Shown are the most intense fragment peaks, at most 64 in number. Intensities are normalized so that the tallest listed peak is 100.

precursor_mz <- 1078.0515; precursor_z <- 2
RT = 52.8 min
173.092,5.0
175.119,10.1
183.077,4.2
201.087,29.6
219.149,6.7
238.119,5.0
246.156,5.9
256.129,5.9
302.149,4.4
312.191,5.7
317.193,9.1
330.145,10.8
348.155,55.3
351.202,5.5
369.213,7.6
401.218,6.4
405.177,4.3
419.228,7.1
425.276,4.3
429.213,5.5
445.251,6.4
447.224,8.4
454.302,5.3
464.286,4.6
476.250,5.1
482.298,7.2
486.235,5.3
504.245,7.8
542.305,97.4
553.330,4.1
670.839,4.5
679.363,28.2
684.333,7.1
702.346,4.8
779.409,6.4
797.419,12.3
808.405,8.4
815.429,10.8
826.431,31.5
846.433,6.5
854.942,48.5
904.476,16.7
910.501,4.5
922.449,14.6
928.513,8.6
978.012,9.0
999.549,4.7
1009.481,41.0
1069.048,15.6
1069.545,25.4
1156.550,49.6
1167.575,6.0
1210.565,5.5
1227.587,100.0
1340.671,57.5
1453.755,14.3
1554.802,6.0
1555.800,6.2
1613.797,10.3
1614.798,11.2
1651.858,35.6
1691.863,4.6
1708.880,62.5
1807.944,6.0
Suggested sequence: EAFVGPTLIAFSNEHPGAAAR
ID confidence: very high, 99%
Formula: C97H147N27O29; Calculated mass: 2154.0858 Da; Precursor error: +1.2 ppm; Bonds covered: 18 of 20; Source protein: Large ribosomal subunit protein uL10 (rplJ, Q7N9A6); Residues: 74-94; Organism: Photorhabdus laumondii; Observed mass: 2154.088 Da; Residues the ladder does not order: E1-A2, G17-A18
Peak assignments: 175.119 (y1+); 246.156 (y2+); 317.193 (y3+); 445.251 (y5+); 542.305 (y6+); 679.363 (y7+); 808.405 (y8+); 922.449 (y9+); 1009.481 (y10+); 1156.550 (y11+); 1227.587 (y12+); 1340.671 (y13+); 670.839 (y13++); 1453.755 (y14+); 1554.802 (y15+); 1651.858 (y16+); 826.431 (y16++); 1708.880 (y17+); 854.942 (y17++); 1807.944 (y18+); 904.476 (y18++); 978.012 (y19++); 201.087 (b2+); 348.155 (b3+); 447.224 (b4+); 504.245 (b5+); 702.346 (b7+); 815.429 (b8+); 928.513 (b9+); 999.549 (b10+); 1613.797 (b15+); 1210.565 (y12-NH3+); 1691.863 (y17-NH3+); 846.433 (y17-NH3++); 183.077 (b2-H2O+); 330.145 (b3-H2O+); 429.213 (b4-H2O+); 486.235 (b5-H2O+); 684.333 (b7-H2O+); 797.419 (b8-H2O+); 910.501 (b9-H2O+); 173.092 (a2+); 419.228 (a4+); 476.250 (a5+); 1069.048 (precursor-H2O++); 1069.545 (precursor-NH3++); 238.119 (int. GPT-H2O); 256.129 (int. GPT); 312.191 (int. PTL); 369.213 (int. GPTL); 401.218 (int. FVGP); 425.276 (int. PTLI); 1555.800 (y15+ 13C); 1614.798 (b15+ 13C)

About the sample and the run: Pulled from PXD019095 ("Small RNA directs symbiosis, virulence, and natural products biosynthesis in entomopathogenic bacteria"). Organism: Photorhabdus laumondii. Proteolysis was carried out with trypsin. Acquired on Q Exactive.